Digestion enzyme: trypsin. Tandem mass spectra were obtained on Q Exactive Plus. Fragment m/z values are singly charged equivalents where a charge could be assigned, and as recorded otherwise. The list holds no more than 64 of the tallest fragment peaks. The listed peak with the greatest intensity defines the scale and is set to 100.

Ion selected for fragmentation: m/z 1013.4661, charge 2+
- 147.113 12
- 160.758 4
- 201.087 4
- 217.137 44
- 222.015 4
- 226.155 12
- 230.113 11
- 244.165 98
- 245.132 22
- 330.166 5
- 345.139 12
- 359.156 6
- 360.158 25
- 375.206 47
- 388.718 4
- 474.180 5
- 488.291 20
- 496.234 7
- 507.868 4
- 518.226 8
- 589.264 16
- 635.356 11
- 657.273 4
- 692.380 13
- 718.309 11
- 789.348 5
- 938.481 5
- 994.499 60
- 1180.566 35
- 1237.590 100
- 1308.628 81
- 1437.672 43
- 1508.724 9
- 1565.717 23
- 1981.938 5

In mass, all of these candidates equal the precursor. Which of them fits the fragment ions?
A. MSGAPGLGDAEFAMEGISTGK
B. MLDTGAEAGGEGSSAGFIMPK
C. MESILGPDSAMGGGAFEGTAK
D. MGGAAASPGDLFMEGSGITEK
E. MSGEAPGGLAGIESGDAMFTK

The answer is MLDTGAEAGGEGSSAGFIMPK, option B. Matched b and y ions by option: 1 for A, 18 for B, 2 for C, 1 for D and 1 for E.

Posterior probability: 99%
Fragment assignments: 147.113 (y1); 201.087 (internal AE); 217.137 (a2); 226.155 (y2-H2O); 230.113 (internal TGA); 244.165 (y2); 245.132 (b2); 330.166 (internal LDT); 345.139 (internal DTGA); 359.156 (internal TGAE); 360.158 (b3); 375.206 (y3); 488.291 (y4); 518.226 (b5); 589.264 (b6); 635.356 (y5); 692.380 (y6); 718.309 (b7); 789.348 (b8); 994.499 (y10); 1180.566 (y12); 1237.590 (y13); 1308.628 (y14); 1437.672 (y15); 1565.717 (y17)